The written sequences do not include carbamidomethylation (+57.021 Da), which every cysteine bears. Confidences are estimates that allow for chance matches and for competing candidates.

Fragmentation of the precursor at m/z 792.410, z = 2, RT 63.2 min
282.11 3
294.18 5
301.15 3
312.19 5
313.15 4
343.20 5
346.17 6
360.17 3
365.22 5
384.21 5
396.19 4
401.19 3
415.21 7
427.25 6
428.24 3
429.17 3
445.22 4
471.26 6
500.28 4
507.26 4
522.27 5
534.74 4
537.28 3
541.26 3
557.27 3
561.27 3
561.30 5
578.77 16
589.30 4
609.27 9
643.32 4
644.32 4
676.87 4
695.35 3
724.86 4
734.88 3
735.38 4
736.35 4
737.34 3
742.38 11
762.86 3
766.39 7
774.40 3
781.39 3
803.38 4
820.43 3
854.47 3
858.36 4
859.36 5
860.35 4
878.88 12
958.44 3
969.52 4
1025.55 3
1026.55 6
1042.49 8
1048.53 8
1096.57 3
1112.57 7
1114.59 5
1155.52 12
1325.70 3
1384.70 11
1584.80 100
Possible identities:
1. IGSNVSGNLYNVAFK selected as M+1, weak
2. IGSNVSGNLYN(deam)VAFK, very weak
The extra dalton could be deamidation or an isotope peak.
Neutral mass: 1582.805 Da (M+1 peak)
Labelled peaks (top candidate): y10 = 1112.57, b5 = 471.26, y3 = 365.22, y2 = 294.18, y5-NH3 = 561.30, y14²⁺ = 735.38, y9 = 1025.55, y12 = 1325.70, b6-NH3 = 541.26, y7 = 854.47

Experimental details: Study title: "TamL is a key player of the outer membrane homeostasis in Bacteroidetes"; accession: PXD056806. The sample originates from Flavobacterium johnsoniae. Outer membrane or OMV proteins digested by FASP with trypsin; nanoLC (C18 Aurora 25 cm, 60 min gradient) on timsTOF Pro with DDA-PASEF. Recorded for this sample: medium: CYE medium. Proteins were subjected to digestion with trypsin. The mass spectrometer used for acquisition was timsTOF Pro.